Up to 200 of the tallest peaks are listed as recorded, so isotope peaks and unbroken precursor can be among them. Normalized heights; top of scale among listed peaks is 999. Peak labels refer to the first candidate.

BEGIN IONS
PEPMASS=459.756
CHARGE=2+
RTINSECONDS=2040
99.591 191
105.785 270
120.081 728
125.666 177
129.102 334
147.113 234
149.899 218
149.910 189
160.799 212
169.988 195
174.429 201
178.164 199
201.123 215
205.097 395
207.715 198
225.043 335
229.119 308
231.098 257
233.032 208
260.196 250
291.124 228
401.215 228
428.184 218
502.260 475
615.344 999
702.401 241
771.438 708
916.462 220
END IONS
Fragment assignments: 120.081 is immonium F | 205.097 is b2 | 401.215 is y3 | 502.260 is y4 | 615.344 is b6 | 771.438 is y7
Candidate peptides:
#1 FGVITPER (near certain)
Calculated monoisotopic mass: 917.4971 Da | Explained intensity: 41% | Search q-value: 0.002 | Measured neutral mass: 917.497 Da | Residues the ladder does not order: V3-I4, E7-R8

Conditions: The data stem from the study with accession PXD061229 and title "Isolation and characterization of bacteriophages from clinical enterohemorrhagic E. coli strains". Phages purified on CsCl gradient, dialyzed, acetone precipitated, urea denatured, reduced/alkylated, C18 SPE cleanup, overnight trypsin digestion; nano-LC on C18 EasySpray column, 90 min gradient, DDA on Orbitrap Fusion Lumos. Experimental condition: organism: Escherichia phage; strain: phi346; material: CsCl-purified phage particles; shiga toxin gene: stx2a present. The proteins had been digested by trypsin. MS2 spectra: HCD, acquired on Orbitrap Fusion Lumos.